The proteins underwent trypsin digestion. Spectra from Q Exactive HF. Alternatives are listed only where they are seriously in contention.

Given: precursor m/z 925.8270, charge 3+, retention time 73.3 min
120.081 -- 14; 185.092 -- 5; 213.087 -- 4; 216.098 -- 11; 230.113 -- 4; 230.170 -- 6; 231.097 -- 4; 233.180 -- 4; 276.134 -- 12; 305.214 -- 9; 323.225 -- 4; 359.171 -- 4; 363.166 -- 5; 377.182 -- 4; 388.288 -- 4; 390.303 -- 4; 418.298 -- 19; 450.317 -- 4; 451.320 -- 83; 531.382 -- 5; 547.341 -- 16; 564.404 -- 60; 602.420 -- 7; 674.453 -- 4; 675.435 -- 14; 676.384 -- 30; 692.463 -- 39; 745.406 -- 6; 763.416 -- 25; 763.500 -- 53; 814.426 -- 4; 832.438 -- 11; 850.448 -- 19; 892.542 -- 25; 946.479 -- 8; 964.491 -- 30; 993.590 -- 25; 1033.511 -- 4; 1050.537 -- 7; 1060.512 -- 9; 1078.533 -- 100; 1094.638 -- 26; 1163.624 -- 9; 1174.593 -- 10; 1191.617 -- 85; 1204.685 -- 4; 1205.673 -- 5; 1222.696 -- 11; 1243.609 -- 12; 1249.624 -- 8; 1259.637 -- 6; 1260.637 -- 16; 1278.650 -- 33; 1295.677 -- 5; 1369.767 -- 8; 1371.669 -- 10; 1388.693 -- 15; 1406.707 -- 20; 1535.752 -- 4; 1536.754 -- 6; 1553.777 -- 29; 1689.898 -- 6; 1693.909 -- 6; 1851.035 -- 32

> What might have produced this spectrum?
[+304.2071]-LEESSNNLSQFQTTEAQLK[+304.2071] (near certain, 99%)

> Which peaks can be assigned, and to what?
120.08 immonium F | 213.09 internal TE-H2O | 216.10 internal SQ | 230.11 internal QT | 231.10 internal TE | 276.13 internal QF | 305.21 tag ion | 359.17 internal FQT-H2O | 363.17 internal SQF | 377.18 internal FQT | 390.30 a1 | 418.30 b1 | 451.32 y1 | 547.34 b2 | 564.40 y2 | 674.45 y3-H2O | 675.44 y3-NH3 | 676.38 b3 | 692.46 y3 | 745.41 b4-H2O | 763.42 b4 | 763.50 y4 | 832.44 b5-H2O | 850.45 b5 | 892.54 y5 | 946.48 b6-H2O | 964.49 b6 | 993.59 y6 | 1050.54 a7 | 1078.53 b7 | 1094.64 y7 | 1163.62 a8 | 1174.59 b8-NH3 | 1191.62 b8 | 1204.69 y8-H2O | 1205.67 y8-NH3 | 1222.70 y8 | 1260.64 b9-H2O | 1278.65 b9 | 1369.77 y9 | 1388.69 b10-H2O | 1406.71 b10 | 1535.75 b11-H2O | 1536.75 b11-NH3 | 1553.78 b11

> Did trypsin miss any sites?
No.

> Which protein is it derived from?
Dystonin (Dst, A0A8I5ZQD4), residues 4713 to 4731 (not unique: other genes encoding it, 1).

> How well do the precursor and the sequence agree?
Calculated m/z 925.8267 implies an error of +0.3 ppm.